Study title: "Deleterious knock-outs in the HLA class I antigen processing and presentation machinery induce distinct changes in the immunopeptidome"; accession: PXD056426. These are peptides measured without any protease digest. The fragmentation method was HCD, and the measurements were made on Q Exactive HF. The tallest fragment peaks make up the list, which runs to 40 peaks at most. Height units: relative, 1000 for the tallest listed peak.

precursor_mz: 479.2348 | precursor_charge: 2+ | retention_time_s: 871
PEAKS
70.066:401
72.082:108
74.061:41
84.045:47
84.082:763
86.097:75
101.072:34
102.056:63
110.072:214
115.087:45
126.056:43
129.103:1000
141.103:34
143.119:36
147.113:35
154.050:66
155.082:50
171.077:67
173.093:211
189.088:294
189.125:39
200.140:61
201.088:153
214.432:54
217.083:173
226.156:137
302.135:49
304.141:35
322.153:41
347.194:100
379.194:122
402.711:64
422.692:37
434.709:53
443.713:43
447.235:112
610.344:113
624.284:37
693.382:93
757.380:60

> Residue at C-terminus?
It is leucine or isoleucine (L/I).

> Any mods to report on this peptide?
Yes, modified as follows: oxidation on M3.

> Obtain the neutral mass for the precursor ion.
By the relation M = (m/z − 1.00728) × 2, M is 956.455 Da.

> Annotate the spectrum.
imm. E-H2O 84.045, imm. L/I 86.097, imm. E 102.056, imm. H 110.072, a2 173.093, y2 189.125, b2 201.088, y7-CH4SO++ 347.194, y7++ 379.194, y8-H2O++ 434.709, y8++ 443.713, precursor-CH4SO++ 447.235, y6 610.344, y7-CH4SO 693.382, y7 757.380

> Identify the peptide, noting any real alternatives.
AEM[Oxidation]GARHGL
Confidence: good

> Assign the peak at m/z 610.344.
m/z 610.344 is due to y6, that is, the last 6 residues (GARHGL), charge 1+.

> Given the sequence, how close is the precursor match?
Calc. m/z 479.2322, error +5.5 ppm.

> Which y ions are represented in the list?
y2, y6, y7 and y8.

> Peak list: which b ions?
b2.